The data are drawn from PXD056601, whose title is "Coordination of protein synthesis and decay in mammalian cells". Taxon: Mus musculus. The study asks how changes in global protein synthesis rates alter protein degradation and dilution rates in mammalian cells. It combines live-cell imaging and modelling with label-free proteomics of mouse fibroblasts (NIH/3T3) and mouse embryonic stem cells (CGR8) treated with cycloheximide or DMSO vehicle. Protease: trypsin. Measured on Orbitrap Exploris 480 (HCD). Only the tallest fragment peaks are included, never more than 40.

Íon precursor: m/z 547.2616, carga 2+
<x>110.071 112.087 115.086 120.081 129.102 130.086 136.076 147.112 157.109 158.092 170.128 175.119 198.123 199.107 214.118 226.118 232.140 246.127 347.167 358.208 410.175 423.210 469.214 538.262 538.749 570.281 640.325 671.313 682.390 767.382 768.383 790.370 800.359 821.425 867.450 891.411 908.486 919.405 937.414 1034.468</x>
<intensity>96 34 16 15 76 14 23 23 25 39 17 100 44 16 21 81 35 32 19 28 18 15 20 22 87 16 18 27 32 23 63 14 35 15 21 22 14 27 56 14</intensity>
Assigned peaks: 175.12 [y1 +R] | 671.31 [y5] | 800.36 [y6 +E] | 937.41 [y7 +H] | 469.21 [y7 2+] | 423.21 [b3 +RHE] | 570.28 [b4 +F] | 790.37 [b6 +YG] | 919.41 [b7 +E] | 157.11 [y1-H2O] | 158.09 [y1-NH3] | 891.41 [a7] | 538.26 [parent-H2O 2+] | 538.75 [parent-NH3 2+] | 110.07 [imm(H)] | 112.09 [imm(R-NH3)] | 120.08 [imm(F)] | 136.08 [imm(Y)]
Assignment: RHEFYGER
Estimated probability: 99%
Monoisotopic mass: 1092.5101 Da
Precursor error: -1.3 ppm
Cleavages seen: 6 of 7
From protein: Septin-10 (Septin10, Q8C650)
Protein positions: 325-332
Precursor neutral mass: 1092.509 Da
Order not shown by the fragments: Y5-G6